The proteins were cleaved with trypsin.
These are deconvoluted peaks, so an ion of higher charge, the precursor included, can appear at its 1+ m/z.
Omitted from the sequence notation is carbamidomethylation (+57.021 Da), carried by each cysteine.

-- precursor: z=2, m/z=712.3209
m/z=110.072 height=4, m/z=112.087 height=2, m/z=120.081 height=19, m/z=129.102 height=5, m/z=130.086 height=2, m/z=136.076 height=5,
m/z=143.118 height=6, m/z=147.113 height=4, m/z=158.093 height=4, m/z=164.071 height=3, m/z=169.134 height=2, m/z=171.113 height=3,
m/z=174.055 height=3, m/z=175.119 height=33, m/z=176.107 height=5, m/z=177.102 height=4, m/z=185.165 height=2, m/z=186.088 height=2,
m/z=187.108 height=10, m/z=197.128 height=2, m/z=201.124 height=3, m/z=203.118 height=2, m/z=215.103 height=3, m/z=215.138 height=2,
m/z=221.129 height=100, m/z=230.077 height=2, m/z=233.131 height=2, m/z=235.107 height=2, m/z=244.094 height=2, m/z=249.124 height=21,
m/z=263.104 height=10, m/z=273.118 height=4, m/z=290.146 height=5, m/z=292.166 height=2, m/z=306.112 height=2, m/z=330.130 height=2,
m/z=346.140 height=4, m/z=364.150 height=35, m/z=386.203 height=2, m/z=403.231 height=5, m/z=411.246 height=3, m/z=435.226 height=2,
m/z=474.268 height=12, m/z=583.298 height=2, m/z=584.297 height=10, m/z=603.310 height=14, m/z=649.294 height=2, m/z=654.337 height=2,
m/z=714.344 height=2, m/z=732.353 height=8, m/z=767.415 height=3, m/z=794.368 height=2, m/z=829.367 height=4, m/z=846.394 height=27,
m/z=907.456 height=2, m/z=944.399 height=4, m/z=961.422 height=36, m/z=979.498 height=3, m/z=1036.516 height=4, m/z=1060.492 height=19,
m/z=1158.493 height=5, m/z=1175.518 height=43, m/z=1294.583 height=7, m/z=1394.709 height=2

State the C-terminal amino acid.
It is arginine (R).

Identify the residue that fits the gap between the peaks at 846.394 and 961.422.
The residue matching the gap of 115.028 is aspartate (D), residue mass 115.027.

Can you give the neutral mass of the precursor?
Neutral mass = 2 × (m/z − 1.00728) = 1422.627 Da.

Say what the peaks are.
- 112.09: R-NH3 immonium
- 120.08: F immonium
- 158.09: y1-NH3
- 175.12: y1
- 187.11: internal DV-CO
- 215.10: internal DV
- 221.13: a2
- 230.08: internal DN
- 235.11: internal FD-CO
- 244.09: internal NE
- 249.12: b2
- 263.10: internal FD
- 273.12: y2-NH3
- 290.15: y2
- 330.13: internal DVD
- 346.14: b3-H2O
- 364.15: b3
- 386.20: y3-NH3
- 403.23: y3
- 474.27: y4
- 603.31: y5
- 714.34: y6-H2O
- 732.35: y6
- 829.37: y7-NH3
- 846.39: y7
- 944.40: y8-NH3
- 961.42: y8
- 1060.49: y9
- 1158.49: y10-NH3
- 1175.52: y10

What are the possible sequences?
TFDVDNEEALDR
Probability: 0.99

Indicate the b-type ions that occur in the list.
b2 and b3.

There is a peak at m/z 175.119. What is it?
For m/z 175.119, the assignment is y1: the last residue (R), charge 1+.

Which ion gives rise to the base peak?
You are looking at a2 at m/z 221.129, which corresponds to the first 2 residues (TF), charge 1+, minus CO.

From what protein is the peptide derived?
SFRICE_012800 (SFRICE_012800, A0A2H1WD74, Spodoptera frugiperda), residues 19 to 30; the same sequence is also encoded elsewhere (other genes: 2).